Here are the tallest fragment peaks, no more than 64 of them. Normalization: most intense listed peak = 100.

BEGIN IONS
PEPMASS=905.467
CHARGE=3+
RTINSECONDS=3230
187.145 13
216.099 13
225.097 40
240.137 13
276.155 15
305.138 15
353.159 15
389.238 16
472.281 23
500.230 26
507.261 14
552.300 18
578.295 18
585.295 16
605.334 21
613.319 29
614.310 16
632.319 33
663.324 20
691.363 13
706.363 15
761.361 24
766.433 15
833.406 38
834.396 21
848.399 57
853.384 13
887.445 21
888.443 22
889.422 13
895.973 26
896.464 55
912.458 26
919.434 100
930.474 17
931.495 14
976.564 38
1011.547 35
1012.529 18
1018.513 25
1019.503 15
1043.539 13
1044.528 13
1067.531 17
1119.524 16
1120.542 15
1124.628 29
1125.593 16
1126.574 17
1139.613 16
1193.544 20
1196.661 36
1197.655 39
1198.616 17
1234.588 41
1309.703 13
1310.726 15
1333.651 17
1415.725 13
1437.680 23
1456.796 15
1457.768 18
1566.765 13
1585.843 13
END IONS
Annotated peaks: -
Candidates, best first: not identified

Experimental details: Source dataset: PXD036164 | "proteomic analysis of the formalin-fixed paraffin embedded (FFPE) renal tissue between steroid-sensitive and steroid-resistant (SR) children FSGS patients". Source organism: Homo sapiens. The sample: material: kidney biopsy, formalin-fixed paraffin-embedded; clinical group: focal segmental glomerulosclerosis (children). The protein sample was treated with trypsin for digestion. Instrument: Q Exactive HF (fragmentation by HCD).